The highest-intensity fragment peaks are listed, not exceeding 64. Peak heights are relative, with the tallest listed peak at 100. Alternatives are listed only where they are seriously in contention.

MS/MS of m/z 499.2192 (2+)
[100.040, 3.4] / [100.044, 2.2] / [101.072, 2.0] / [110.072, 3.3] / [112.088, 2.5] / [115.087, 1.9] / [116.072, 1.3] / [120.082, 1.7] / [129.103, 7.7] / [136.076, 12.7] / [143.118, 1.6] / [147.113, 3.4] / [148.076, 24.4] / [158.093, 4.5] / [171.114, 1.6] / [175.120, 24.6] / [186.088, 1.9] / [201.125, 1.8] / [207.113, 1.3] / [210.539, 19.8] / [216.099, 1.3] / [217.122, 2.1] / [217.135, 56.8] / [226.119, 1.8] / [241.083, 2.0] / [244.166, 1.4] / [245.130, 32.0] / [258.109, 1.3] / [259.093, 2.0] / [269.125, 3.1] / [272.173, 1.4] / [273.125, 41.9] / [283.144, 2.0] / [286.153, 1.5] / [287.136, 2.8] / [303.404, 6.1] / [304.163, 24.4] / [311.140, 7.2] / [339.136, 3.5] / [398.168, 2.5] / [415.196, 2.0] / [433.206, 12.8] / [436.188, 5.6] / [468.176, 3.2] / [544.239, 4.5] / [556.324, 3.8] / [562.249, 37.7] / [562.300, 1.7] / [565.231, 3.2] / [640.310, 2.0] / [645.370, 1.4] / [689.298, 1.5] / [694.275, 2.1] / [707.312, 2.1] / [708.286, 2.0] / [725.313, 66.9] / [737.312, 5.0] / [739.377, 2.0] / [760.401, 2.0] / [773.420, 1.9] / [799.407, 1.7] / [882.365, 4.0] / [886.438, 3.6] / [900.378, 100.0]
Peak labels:
y1	175.120
y2	304.163
y3	433.206
y4	562.249
y5	725.313
b4	436.188
b5	565.231
b6	694.275
y1-17	158.093
y2-18	286.153
y2-17	287.136
y3-18	415.196
y4-18	544.239
y5-17	708.286
int. EE-18	241.083
int. EE	259.093
imm. R-17	112.088
imm. Y	136.076
Peptide candidates:
1) TGNYEEQ[Deamidated]R (70%)
2) other (30%)

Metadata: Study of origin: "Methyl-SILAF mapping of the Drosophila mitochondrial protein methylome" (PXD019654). Organism of origin: Drosophila melanogaster. Digest: trypsin. The technique used to fragment the peptides was HCD.